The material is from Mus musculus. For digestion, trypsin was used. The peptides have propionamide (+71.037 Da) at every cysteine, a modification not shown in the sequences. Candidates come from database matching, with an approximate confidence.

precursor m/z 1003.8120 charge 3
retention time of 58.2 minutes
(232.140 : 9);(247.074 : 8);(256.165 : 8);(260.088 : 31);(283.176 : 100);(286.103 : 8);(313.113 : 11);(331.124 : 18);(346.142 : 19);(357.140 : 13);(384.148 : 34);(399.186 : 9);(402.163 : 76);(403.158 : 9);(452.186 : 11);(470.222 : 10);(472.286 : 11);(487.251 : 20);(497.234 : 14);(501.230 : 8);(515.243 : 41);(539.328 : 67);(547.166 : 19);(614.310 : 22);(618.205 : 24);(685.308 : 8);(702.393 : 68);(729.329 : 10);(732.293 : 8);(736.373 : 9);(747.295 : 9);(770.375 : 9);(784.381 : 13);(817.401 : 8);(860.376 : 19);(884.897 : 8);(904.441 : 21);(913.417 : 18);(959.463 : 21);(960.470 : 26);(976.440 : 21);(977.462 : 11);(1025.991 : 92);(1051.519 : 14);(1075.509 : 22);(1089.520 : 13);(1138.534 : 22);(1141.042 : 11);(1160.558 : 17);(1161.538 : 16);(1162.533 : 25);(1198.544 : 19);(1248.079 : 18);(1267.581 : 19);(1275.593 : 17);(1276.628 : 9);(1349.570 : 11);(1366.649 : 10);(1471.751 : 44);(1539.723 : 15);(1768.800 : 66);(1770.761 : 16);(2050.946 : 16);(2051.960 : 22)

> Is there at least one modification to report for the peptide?
The answer is no.

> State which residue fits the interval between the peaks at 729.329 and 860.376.
Observed difference: 131.047. Matching residue: methionine (M). Residue mass: 131.040.

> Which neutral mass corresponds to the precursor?
Subtract 1.00728 from the m/z and multiply the result by 3: 3008.414 Da.

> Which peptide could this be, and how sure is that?
SGDAAIVDMVPGKPMCVESFSDYPPLGR (0.99)

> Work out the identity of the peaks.
y2 at 232.140, y5 at 539.328, y6 at 702.393, y7 at 817.401, y8 at 904.441, y9 at 1051.519, y10 at 1138.534, y11 at 1267.581, y12 at 1366.649, y15 at 1768.800, y15++ at 884.897, y17++ at 977.462, y18 at 2050.946, y18++ at 1025.991, y19++ at 1075.509, y20++ at 1141.042, y21++ at 1198.544, y22++ at 1248.079, b3 at 260.088, b4 at 331.124, b5 at 402.163, b6 at 515.243, b7 at 614.310, b8 at 729.329, b9 at 860.376, b10 at 959.463, b4-H2O at 313.113, b5-H2O at 384.148, b6-H2O at 497.234, b24-H2O++ at 1275.593, a6 at 487.251, DM internal at 247.074, AAI internal at 256.165, PGK internal at 283.176, VDM internal at 346.142, PGKPMC internal at 685.308, y18 isotope at 2051.960

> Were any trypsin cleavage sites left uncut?
Zero.

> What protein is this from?
Elongation factor 1-alpha 1 (Eef1a1, P10126), residues 396 to 423.

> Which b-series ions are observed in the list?
b3, b4, b5, b6, b7, b8, b9 and b10.